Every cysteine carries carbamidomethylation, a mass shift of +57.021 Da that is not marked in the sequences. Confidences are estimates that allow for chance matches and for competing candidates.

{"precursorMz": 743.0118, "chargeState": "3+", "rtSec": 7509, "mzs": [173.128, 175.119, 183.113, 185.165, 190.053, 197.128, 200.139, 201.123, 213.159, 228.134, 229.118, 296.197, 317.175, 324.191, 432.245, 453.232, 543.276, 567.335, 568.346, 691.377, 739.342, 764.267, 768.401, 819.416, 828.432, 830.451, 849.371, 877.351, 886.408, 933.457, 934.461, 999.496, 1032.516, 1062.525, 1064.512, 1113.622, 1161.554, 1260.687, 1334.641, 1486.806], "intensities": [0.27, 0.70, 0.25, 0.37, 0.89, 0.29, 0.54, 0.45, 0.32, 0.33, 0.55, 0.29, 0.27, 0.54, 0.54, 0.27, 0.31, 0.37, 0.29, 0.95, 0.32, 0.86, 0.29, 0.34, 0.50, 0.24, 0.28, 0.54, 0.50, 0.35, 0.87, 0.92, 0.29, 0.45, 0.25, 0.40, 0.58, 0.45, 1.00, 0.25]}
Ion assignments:
  432.245 y4
  764.267 b6
  877.351 b7
Best hit: HN(-17.03)HYDNIFALGDCAALPTSK
Est. probability: 0.20
Other possibilities: HNHYDN(-17.03)IFALGDCAALPTSK (prob. 0.20)
The fragments leave the site open.
Observed mass: 2226.014 Da

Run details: The sample was sourced from Schistosoma mansoni. Experimental condition: material: male posterior third (back end); time: adult, 45 days after mouse infection; sex: male. Digested with trypsin.